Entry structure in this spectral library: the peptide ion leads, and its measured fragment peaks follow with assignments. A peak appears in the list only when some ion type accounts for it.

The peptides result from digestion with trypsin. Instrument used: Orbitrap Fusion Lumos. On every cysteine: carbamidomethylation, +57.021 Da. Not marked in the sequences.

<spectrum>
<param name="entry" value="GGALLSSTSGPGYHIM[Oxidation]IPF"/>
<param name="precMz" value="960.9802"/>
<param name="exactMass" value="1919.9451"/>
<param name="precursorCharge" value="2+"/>
<mz>158.092 186.087 242.151 263.139 271.177 299.172 384.262 412.257 511.267 715.321 773.403 1147.557 1335.637 1398.706 1422.680 1445.700 1509.698 1545.733 1658.819</mz>
<intensity>6 39 7 100 45 53 18 6 9 8 9 6 6 7 8 10 12 6 6</intensity>
<annotation>"a3" "b3" "internal GAL" "y2" "a4" "b4" "a5" "b5" "internal HIM[Oxidation]I" "internal PGYHIM[Oxidation]" "y6" "y10" "y12" "b15" "y13" "y14-CH4SO" "y14" "b16" "b17"</annotation>
</spectrum>
Estimated confidence: near certain

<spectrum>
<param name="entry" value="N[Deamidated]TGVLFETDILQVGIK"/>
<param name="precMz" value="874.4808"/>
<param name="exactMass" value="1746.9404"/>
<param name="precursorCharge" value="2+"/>
<mz>147.113 189.086 199.071 217.080 240.135 256.093 258.142 260.199 274.103 317.219 345.177 373.173 416.286 885.540 986.584 1115.628 1262.692 1375.772</mz>
<intensity>53 16 38 25 21 100 27 17 35 25 55 63 25 27 56 60 85 41</intensity>
<annotation>"y1" "a2" "b2-H2O" "b2" "internal TGV-H2O" "b3-H2O" "internal TGV" "y2" "b3" "y3" "a4" "b4" "y4" "y8" "y9" "y10" "y11" "y12"</annotation>
</spectrum>
Estimated confidence: very likely